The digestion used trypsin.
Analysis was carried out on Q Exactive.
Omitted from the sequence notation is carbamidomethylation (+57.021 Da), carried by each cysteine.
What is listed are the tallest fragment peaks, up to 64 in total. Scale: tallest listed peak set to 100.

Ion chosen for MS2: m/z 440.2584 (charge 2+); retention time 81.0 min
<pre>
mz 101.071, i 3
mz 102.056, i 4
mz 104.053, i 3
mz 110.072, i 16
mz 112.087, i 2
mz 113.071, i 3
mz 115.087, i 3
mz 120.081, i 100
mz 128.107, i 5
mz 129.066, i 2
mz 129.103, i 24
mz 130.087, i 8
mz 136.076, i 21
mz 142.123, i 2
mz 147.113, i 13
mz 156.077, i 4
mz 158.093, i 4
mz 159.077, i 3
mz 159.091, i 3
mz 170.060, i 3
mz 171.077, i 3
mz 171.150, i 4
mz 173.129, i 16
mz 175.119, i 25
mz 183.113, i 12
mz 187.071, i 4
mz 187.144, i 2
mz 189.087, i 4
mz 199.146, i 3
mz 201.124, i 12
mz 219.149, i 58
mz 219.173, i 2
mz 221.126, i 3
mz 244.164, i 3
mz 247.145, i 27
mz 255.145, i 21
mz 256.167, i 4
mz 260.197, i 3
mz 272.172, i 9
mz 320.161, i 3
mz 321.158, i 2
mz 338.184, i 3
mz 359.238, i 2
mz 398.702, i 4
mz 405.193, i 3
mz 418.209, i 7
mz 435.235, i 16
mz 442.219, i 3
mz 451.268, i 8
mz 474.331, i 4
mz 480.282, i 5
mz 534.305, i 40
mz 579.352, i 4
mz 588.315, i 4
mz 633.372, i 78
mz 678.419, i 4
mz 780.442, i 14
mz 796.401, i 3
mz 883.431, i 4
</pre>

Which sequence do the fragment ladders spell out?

The neutral mass calculated from the precursor m/z 440.2584 and charge 2+ is 878.502 Da.

The y series is read from the C-terminus and starts from water plus a proton (19.018):
y1 175.119: +156.101 = R
y2 272.172: +97.053 = P
y3 435.235: +163.063 = Y
y4 534.305: +99.070 = V
y5 633.372: +99.067 = V
y6 780.442: +147.070 = F
Subtracting the last y ion from MH+: 99.07 = V

With a calculated mass of 878.501 Da, VFVVYPR is the matched peptide.

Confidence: 0.99
Marked peaks: 112.09 -> Imm-R-NH3 | 120.08 -> Imm-F | 136.08 -> Imm-Y | 158.09 -> y1-NH3 | 171.15 -> int(VV-CO) | 175.12 -> y1 | 199.15 -> int(VV) | 219.15 -> a2 | 247.15 -> b2 | 255.15 -> y2-NH3 | 272.17 -> y2 | 418.21 -> y3-NH3 | 435.24 -> y3 | 534.31 -> y4 | 633.37 -> y5 | 780.44 -> y6